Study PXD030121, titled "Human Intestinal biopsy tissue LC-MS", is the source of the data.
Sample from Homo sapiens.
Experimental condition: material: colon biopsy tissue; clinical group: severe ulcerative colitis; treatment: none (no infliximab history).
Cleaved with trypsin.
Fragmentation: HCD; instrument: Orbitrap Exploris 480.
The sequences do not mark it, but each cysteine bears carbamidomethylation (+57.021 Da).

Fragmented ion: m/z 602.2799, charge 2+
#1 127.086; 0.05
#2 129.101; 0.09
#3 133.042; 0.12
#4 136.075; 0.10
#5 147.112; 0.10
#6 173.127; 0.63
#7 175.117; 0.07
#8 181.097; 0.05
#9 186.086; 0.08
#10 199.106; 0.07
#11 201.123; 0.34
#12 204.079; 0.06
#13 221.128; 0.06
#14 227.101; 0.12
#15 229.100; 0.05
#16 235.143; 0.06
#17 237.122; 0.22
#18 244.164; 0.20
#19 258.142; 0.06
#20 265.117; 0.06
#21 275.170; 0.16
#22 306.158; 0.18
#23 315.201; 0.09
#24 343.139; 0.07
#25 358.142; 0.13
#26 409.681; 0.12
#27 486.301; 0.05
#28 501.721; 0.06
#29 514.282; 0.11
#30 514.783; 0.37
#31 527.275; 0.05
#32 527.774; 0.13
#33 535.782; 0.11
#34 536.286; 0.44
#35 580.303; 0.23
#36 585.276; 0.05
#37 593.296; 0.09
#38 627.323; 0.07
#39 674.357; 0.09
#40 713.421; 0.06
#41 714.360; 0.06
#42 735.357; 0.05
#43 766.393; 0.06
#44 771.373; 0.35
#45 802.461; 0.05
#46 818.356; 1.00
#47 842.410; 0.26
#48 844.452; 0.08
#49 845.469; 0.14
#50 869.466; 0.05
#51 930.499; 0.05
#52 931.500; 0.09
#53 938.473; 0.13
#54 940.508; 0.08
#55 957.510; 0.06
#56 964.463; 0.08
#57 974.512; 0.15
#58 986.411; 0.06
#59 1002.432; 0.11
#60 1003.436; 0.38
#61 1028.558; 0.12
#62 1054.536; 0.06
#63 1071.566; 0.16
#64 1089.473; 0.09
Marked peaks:
818.356: y6
173.127: a2
1003.436: y8
201.123: b2
306.158: y2
409.681: y6^2
175.117: y1
258.142: b3
986.411: y8-NH3
Best hit: SLGQPNWDMR (98%)
Precursor mass error: -4.1 ppm
Bonds covered: 5 of 9
From protein: Leucine-rich alpha-2-glycoprotein (LRG1, P02750)
Position in protein: 282-291
Protein's organism: Homo sapiens
Precursor neutral mass: 1202.545 Da
Specificity: one end was not made by the enzyme